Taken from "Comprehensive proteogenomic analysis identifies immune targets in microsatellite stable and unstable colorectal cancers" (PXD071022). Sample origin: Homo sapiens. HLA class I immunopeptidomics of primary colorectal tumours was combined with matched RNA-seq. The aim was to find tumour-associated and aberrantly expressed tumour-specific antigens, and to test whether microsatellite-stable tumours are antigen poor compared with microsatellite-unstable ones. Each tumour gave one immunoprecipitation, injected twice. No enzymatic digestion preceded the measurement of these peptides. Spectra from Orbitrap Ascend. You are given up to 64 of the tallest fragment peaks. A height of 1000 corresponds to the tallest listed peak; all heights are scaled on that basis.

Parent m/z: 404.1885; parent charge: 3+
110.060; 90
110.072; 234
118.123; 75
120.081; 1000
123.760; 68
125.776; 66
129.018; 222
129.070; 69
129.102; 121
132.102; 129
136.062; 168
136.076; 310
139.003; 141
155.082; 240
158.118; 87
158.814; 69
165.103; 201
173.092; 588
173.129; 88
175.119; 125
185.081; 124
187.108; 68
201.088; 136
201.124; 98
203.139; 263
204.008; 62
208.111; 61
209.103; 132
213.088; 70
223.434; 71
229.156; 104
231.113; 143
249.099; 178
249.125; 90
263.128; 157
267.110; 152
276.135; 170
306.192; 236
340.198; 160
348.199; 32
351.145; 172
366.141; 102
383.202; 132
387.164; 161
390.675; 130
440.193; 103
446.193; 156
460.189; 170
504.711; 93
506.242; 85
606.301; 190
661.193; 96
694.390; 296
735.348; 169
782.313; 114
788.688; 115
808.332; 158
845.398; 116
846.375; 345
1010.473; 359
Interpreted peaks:
110.072: imm(H)
120.081: imm(F)
132.102: y1
173.092: a2
201.088: b2
203.139: y2
340.198: y3
504.711: b8(2+)
606.301: y5
735.348: y6
845.398: y7-H2O
846.375: y7-NH3
1010.473: y8
Best match: AEFQEHEHAL
Est. probability: 99%
Molecular formula: C53H75N15O18; Monoisotopic mass: 1209.5415 Da; Explained intensity: 38%; Bond coverage: 6 of 9; From protein: RNA-binding protein 28 (RBM28, Q9NW13); Residues: 545-554; Protein's organism: Homo sapiens; Precursor neutral mass: 1209.544 Da